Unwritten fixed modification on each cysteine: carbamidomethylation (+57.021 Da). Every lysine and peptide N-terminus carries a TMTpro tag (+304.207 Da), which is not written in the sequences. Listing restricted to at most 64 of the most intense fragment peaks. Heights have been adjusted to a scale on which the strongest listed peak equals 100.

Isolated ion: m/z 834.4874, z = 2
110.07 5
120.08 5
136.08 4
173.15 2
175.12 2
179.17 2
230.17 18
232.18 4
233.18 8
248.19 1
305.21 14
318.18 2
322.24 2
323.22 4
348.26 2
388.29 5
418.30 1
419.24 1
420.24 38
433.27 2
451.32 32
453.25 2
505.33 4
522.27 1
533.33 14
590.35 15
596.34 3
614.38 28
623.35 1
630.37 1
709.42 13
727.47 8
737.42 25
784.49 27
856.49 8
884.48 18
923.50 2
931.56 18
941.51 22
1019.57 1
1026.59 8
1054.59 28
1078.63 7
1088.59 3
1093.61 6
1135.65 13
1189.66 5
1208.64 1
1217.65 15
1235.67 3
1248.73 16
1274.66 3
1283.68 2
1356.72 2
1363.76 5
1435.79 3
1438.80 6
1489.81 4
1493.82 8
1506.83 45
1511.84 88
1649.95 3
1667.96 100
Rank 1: DLGFFGLYK, probability 0.99
Chemical formula: C69[13C]14H124N12[15N]4O19; Mass error: +1.4 ppm; Intensity explained: 66%; Backbone bonds with an ion: 8 of 8; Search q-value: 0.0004; Observed mass: 1666.960 Da; Stretches of unproven order: none
Interpreted peaks: 120.08 imm(F), 136.08 imm(Y), 305.21 whole tag, 318.18 int(LGF), 420.24 b1, 451.32 y1, 505.33 a2, 533.33 b2, 590.35 b3, 614.38 y2, 709.42 a4, 727.47 y3, 737.42 b4, 784.49 y4, 856.49 a5, 884.48 b5, 923.50 b6-H2O, 931.56 y5, 941.51 b6, 1026.59 a7, 1054.59 b7, 1078.63 y6, 1135.65 y7, 1189.66 a8, 1217.65 b8, 1248.73 y8, 1667.96 parent

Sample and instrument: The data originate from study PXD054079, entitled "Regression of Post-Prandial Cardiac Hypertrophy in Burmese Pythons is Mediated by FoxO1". Source organism: Python bivittatus. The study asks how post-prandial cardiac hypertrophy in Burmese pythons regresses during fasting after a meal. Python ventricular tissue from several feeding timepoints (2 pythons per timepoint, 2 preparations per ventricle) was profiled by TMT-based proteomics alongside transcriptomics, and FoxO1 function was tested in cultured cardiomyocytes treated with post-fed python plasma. Sample details: material: heart ventricle tissue; mixed: pooled feeding timepoints (TMT multiplex). The enzyme used for digestion was trypsin. What were the spectra measured on? Q Exactive HF-X. Fragment m/z values are singly charged equivalents where a charge could be assigned, and as recorded otherwise.